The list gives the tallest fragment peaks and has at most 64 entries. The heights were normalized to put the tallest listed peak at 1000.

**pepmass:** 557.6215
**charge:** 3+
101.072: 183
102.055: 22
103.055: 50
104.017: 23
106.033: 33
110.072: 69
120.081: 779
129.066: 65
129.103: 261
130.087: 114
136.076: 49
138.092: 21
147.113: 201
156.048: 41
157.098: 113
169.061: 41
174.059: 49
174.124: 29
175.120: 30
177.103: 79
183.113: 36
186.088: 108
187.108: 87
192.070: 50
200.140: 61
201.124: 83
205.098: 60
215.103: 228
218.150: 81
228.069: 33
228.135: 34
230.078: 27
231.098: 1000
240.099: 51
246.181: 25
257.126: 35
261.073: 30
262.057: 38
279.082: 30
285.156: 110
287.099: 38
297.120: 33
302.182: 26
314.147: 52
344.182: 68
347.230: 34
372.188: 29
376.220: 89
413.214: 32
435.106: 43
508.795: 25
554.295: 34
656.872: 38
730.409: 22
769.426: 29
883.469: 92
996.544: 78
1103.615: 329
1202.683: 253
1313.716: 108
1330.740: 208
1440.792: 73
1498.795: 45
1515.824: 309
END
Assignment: FGGGDLQINGEHVTVK (90%)
Modified residues: none | Share of listed intensity explained: 35% | Measured neutral mass: 1669.843 Da | Residues whose order the peaks leave open: F1-G2, G3-Q7, G10-V13
Fragment matches:
101.072	imm Q
102.055	imm E
110.072	imm H
120.081	imm F
129.103	y1-H2O
130.087	y1-NH3
147.113	y1
177.103	a2
205.098	b2
230.078	int(GGD)
246.181	y2
285.156	int(ING)
287.099	int(GGGD)
347.230	y3
413.214	int(QING)
554.295	y10-NH3^2+
769.426	y7
883.469	y8
996.544	y9

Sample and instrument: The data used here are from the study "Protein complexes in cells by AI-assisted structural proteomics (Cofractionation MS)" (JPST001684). The sample under study is from Bacillus subtilis subsp. subtilis str. 168. Sample details: strain: 168. Digest: trypsin. Acquired on Q Exactive.